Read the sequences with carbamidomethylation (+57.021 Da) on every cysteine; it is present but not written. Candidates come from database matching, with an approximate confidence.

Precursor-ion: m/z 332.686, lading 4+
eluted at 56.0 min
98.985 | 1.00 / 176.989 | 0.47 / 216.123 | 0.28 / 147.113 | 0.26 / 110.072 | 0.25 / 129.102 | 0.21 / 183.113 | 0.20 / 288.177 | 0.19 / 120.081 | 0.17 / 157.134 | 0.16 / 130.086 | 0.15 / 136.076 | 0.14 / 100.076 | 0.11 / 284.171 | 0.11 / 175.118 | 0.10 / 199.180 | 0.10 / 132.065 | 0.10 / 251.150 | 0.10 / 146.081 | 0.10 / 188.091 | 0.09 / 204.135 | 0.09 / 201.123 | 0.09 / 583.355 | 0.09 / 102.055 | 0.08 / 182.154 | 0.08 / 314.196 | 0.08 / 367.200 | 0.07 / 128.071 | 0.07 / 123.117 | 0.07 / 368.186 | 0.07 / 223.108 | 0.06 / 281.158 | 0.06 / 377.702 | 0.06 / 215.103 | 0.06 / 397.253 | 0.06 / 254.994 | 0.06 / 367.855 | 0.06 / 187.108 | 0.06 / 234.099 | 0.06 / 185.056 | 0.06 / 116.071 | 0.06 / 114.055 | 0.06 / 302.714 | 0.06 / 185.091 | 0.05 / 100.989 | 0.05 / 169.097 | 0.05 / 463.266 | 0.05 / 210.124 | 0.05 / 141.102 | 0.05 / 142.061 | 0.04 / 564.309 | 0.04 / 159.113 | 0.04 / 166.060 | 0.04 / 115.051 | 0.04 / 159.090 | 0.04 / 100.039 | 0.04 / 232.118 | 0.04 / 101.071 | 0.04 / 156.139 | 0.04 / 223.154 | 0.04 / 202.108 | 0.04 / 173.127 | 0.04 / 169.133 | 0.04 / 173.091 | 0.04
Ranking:
* ILPSYHHLYGK (prob. 99%)
Chemical formula: C64H94N16O15
Theoretical neutral mass: 1326.7085 Da
Share of listed intensity explained: 22%
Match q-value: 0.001
Organism: Caenorhabditis elegans
Measured neutral mass: 1326.715 Da
Order not shown by the fragments: P3-Y5, H6-L8
Annotation:
110.072 → imm. H
129.102 → y1-H2O
130.086 → y1-NH3
136.076 → imm. Y
147.113 → y1
187.108 → y2-NH3
199.180 → a2
204.135 → y2
367.200 → y3
367.855 → y9^3+
377.702 → y6^2+

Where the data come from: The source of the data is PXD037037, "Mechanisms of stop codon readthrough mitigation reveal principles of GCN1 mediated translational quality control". Species in the dataset: Caenorhabditis elegans and Homo sapiens. The proteins had been digested by trypsin. Fragmentation was carried out by HCD, with Q Exactive HF as the instrument.